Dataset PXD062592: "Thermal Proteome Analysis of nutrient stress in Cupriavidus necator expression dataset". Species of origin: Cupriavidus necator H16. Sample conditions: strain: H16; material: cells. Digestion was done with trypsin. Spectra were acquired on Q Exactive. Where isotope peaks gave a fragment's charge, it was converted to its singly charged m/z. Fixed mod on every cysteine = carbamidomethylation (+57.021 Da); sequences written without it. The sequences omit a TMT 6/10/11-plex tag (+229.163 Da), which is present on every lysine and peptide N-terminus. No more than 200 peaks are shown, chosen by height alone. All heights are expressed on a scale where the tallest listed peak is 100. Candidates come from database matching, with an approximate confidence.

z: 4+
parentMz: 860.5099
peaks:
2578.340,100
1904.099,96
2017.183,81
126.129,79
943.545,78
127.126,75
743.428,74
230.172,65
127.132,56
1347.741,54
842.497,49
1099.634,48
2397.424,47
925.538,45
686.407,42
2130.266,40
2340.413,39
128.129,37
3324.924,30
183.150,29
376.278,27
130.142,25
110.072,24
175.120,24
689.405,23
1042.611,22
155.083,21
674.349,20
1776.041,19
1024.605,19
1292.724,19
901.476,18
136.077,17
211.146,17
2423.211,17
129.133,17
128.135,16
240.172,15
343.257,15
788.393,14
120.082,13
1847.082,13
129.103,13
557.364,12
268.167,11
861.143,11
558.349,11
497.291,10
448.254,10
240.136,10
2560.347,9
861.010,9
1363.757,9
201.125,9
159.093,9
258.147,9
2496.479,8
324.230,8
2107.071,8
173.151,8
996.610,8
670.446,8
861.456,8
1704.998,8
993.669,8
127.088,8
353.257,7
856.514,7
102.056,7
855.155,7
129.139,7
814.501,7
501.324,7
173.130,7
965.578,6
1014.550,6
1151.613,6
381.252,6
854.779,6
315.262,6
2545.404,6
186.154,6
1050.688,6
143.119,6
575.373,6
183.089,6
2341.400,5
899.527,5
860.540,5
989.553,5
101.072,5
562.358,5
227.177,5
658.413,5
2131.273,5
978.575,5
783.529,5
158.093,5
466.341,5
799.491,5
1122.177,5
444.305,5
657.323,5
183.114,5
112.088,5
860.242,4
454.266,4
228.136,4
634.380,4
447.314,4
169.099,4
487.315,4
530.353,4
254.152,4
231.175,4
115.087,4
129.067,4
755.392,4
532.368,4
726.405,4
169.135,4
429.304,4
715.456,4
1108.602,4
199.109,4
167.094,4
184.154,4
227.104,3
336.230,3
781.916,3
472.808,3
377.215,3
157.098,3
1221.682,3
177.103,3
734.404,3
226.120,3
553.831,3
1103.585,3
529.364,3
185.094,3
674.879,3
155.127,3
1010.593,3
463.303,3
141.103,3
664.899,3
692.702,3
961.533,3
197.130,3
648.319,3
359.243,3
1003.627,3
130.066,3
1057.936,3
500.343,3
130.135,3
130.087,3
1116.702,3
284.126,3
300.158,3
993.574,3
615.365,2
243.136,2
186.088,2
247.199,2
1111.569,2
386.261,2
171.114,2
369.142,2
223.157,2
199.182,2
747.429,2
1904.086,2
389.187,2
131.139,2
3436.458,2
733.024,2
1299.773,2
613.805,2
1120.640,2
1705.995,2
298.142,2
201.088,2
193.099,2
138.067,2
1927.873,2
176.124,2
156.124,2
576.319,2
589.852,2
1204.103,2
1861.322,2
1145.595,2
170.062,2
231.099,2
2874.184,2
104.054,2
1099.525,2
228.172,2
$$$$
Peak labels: 175.12 = y1 +R; 377.22 = y3 +TT; 448.25 = y4 +A; 674.35 = y6 +PQ[+0.9840]; 788.39 = y7 +N; 901.48 = y8 +L; 1014.55 = y9 +I; 1151.61 = y10 +H; 576.32 = y10 2+; 1347.74 = y12 +PV; 1705.00 = y13 +K; 1776.04 = y14 +A; 1847.08 = y15 +A; 1904.10 = y16 +G; 2017.18 = y17 +L; 2130.27 = y18 +L; 1122.18 = y19 2+ +I; 2340.41 = y20 +P; 2397.42 = y21 +G; 2496.48 = y22 +V; 343.26 = b1 +I; 444.31 = b2 +T; 501.32 = b3 +G; 558.35 = b4 +G; 686.41 = b5 +Q; 743.43 = b6 +G; 842.50 = b7 +V; 943.55 = b8 +T; 1042.61 = b9 +V; 1099.63 = b10 +G; 158.09 = y1-NH3; 657.32 = y6-NH3; 726.41 = b6-NH3; 925.54 = b8-H2O; 1024.61 = b9-H2O; 315.26 = a1; 530.35 = a4; 658.41 = a5; 814.50 = a7; 127.09 = int GP-CO; 129.07 = int GA; 129.10 = int GV-CO; 143.12 = int LG-CO; 155.08 = int GP; 157.10 = int GV; 169.14 = int PV-CO; 171.11 = int LG; 173.13 = int VT-CO; 183.11 = int VT-H2O; 183.15 = int PI-CO; 186.09 = int GQ; 197.13 = int PV; 199.11 = int PQ[+0.9840]-CO; 199.18 = int IL-CO; 201.09 = int Q[+0.9840]A; 201.13 = int VT; 211.15 = int PI; 227.10 = int PQ[+0.9840]; 227.18 = int IL; 228.14 = int LN; 240.14 = int GVT-H2O; 254.15 = int VGP; 258.15 = int GVT; 268.17 = int GPI; 298.14 = int PQ[+0.9840]A; 324.23 = int PIL; 381.25 = int GPIL; 429.30 = int AK; 463.30 = int VHIL; 500.34 = int AAK; 557.36 = int GAAK; 101.07 = Q immonium; 110.07 = H immonium; 112.09 = R-NH3 immonium; 230.17 = cleaved tag; 126.13 = tag reporter; 127.13 = tag reporter; 127.13 = tag reporter; 128.13 = tag reporter; 128.14 = tag reporter; 129.13 = tag reporter; 129.14 = tag reporter; 130.14 = tag reporter; 130.14 = tag reporter; 131.14 = tag reporter; 176.12 = y1 M+1; 184.15 = int PI-CO M+1; 231.18 = cleaved tag M+1; 1706.00 = y13 M+1; 2131.27 = y18 M+1; 2341.40 = y20 M+1
Sequence: ITGGQGVTVGPILLGAAKPVHILNPQ[+0.9840]ATTR
ID confidence: high, 95%
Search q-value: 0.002 | Protein match: Malic enzyme (NADP) (maeB, Q0KCX7) | Position in protein: 727-756